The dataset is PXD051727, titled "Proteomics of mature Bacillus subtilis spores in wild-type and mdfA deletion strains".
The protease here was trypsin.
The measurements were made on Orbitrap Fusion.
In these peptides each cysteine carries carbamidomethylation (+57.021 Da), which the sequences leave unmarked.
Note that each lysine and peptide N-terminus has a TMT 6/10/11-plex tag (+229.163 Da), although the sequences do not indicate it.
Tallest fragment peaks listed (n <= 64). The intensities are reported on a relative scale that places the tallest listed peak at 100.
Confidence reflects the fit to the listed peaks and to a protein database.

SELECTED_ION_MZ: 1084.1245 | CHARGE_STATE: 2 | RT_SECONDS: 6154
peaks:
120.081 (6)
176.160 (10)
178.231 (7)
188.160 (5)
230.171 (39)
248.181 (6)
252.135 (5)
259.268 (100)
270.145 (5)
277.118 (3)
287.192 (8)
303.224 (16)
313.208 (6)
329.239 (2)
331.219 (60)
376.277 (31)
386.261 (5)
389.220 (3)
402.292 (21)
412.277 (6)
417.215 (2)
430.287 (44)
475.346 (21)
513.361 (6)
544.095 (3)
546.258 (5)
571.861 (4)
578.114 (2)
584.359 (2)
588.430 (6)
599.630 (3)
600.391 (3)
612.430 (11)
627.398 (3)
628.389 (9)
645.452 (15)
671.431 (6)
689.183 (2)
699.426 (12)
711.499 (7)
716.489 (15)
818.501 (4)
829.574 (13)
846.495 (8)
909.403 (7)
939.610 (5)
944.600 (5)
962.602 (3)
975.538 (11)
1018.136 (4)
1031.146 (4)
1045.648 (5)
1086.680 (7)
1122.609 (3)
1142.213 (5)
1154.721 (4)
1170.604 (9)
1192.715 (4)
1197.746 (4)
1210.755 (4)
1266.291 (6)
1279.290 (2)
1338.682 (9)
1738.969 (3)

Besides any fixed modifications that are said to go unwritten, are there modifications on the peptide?
None to report.

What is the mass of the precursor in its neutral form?
2166.234 Da, which is the difference m/z − 1.00728 multiplied by 2.

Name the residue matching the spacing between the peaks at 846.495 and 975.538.
The observed gap, 129.043, agrees with the residue mass of glutamate (E), 129.043.

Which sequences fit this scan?
  TVPTAFEFTDIAGIVK [99%]

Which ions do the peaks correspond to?
120.08 immonium F, 230.17 intact tag, 252.14 int PTA-H2O, 270.15 int PTA, 277.12 int FE, 303.22 a1, 331.22 b1, 376.28 y1, 402.29 a2, 412.28 b2-H2O, 417.22 int PTAF, 430.29 b2, 475.35 y2, 546.26 int PTAFE, 588.43 y3, 600.39 a4, 628.39 b4, 645.45 y4, 671.43 a5, 699.43 b5, 716.49 y5, 818.50 a6, 829.57 y6, 846.50 b6, 944.60 y7, 975.54 b7, 1045.65 y8, 1122.61 b8, 1192.72 y9, 1338.68 b10

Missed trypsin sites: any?
Zero missed sites.

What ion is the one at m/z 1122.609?
m/z: 1122.609 | Ion: b8 | Description: the first 8 residues (TVPTAFEF), charge 1+